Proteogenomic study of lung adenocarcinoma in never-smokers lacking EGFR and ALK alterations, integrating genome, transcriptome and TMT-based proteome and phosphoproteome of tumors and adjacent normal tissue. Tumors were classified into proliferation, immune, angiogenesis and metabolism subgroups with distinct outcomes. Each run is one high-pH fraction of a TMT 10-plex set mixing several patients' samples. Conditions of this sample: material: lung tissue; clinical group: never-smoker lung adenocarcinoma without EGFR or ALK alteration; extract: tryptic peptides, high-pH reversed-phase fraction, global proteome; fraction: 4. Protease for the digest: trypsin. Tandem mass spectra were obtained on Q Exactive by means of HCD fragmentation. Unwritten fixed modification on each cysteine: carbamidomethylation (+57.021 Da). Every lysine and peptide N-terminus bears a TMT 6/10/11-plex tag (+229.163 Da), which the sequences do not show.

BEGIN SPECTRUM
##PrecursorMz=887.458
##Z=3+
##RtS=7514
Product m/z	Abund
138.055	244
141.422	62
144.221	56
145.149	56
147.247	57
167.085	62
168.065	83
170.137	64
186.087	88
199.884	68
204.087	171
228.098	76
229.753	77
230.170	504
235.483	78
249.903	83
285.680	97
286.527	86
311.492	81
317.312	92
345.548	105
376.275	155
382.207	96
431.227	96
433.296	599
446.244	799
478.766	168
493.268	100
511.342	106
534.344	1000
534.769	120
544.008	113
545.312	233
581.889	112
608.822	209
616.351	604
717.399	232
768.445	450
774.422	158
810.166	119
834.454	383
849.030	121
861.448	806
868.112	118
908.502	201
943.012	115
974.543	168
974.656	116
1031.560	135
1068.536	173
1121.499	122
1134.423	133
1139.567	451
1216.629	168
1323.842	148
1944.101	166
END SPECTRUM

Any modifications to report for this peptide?
Modified: yes (oxidation on M18).

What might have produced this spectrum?
TDVATGSLGQGLGAACGM(ox)AYTGK
Chance of being right: 0.90

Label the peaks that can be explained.
- 186.087: int GQ
- 230.170: tag ion
- 376.275: y(1)
- 433.296: y(2)
- 446.244: b(2)
- 534.344: y(3)
- 545.312: b(3)
- 616.351: b(4)
- 717.399: b(5)
- 768.445: y(5)
- 774.422: b(6)
- 861.448: b(7)
- 908.502: y(7)-CH4SO
- 974.543: b(8)
- 1031.560: b(9)
- 1068.536: y(8)-CH4SO
- 1139.567: y(9)-CH4SO
- 1216.629: b(11)

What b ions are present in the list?
b2, b3, b4, b5, b6, b7, b8, b9 and b11.

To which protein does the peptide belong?
Transketolase (TKT, P29401), residues 118 to 140.

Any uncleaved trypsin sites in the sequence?
No, none.

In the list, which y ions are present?
y1, y2, y3 and y5.